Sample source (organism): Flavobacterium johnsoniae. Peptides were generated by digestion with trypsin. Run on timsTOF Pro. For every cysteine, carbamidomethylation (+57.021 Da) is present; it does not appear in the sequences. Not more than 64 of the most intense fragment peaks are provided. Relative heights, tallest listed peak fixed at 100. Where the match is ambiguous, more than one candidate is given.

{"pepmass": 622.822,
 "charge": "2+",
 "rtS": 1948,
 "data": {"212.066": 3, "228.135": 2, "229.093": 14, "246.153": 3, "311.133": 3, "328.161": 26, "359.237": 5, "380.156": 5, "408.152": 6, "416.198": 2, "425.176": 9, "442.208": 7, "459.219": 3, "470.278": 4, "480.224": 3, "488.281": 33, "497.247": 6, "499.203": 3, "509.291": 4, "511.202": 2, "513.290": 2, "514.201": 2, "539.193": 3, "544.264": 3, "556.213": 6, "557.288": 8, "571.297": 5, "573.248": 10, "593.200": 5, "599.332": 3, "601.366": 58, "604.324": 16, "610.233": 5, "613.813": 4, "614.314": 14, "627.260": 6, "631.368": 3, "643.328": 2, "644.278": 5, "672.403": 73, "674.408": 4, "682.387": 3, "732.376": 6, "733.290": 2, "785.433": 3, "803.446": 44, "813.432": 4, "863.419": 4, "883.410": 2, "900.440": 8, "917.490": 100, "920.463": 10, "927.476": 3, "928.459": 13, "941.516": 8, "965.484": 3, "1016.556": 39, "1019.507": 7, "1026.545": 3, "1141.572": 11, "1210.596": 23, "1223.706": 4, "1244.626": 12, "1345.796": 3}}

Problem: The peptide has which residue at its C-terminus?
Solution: Arginine, R.

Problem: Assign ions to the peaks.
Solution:
ion	m/z
y2 +AR	246.153
y3 +I	359.237
y4 +E	488.281
y5 +I	601.366
y6 +A	672.403
y7 +M	803.446
y8 +N	917.490
y9 +V	1016.556
b2 +NN	229.093
b3 +V	328.161
b4 +N	442.208
b5 +M	573.248
b6 +A	644.278
y4-18	470.278
y7-18	785.433
y10-17(2+)	557.288
b2-17	212.066
b3-17	311.133
b4-17	425.176
b5-17	556.213
b6-17	627.260
p-18(2+)	613.813
p-17(2+)	614.314
internal VNMA	416.198

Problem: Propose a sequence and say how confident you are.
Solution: NNVNMAIEIAR (prob. 99%)

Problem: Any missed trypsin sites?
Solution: None were missed.

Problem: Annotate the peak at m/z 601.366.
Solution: The peak at m/z 601.366 belongs to y5, i.e. the last 5 residues (IEIAR), charge 1+.